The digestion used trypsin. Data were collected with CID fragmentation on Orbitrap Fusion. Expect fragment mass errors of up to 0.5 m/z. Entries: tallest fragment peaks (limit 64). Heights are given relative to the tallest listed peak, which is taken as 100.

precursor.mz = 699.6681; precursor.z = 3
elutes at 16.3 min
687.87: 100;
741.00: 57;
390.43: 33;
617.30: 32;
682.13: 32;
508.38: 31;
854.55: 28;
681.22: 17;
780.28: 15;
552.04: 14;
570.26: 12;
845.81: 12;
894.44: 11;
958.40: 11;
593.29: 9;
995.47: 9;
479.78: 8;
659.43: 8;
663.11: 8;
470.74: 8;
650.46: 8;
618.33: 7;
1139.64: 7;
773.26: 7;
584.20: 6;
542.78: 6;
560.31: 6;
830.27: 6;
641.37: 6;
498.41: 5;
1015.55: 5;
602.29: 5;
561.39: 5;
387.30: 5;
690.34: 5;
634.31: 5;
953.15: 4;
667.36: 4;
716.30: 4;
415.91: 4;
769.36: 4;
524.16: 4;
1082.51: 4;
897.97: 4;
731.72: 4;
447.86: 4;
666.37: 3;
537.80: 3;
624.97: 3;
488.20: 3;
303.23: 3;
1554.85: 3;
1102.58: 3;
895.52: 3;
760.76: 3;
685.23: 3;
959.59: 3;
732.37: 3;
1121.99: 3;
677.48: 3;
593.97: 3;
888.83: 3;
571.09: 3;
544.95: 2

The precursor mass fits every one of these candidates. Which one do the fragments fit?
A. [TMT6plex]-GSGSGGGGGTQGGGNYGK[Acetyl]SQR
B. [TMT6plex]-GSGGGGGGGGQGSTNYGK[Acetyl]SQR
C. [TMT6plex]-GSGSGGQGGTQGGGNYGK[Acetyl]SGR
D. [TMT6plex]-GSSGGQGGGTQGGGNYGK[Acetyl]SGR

Choice B ([TMT6plex]-GSGGGGGGGGQGSTNYGK[Acetyl]SQR). Counting the matched b and y ions gives 9 for A, 26 for B, 2 for C and 2 for D.

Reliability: almost certain, 99%
Ions assigned: 741.00 = b(16)(2+), 390.43 = y(3), 617.30 = y(5), 508.38 = b(12)(2+), 854.55 = b(18)(2+), 780.28 = y(6), 552.04 = b(13)(2+), 570.26 = y(10)(2+), 845.81 = b(18)-H2O(2+) or b(18)-NH3(2+), 894.44 = y(7), 958.40 = b(11), 593.29 = b(14)-H2O(2+), 995.47 = y(8), 479.78 = b(11)(2+), 470.74 = b(11)-H2O(2+), 618.33 = y(5) 13C, 1139.64 = y(10), 773.26 = b(9), 584.20 = b(6)-H2O, 542.78 = b(13)-H2O(2+), 560.31 = y(4), 830.27 = b(10), 641.37 = b(7)-H2O, 498.41 = y(8)(2+), 1015.55 = b(12), 634.31 = y(11)(2+), 716.30 = b(8), 415.91 = b(10)(2+), 769.36 = b(17)(2+), 1082.51 = y(9), 897.97 = b(19)(2+), 447.86 = y(7)(2+), 488.20 = b(4), 303.23 = y(2), 1102.58 = b(13), 895.52 = y(7) 13C, 959.59 = b(11) 13C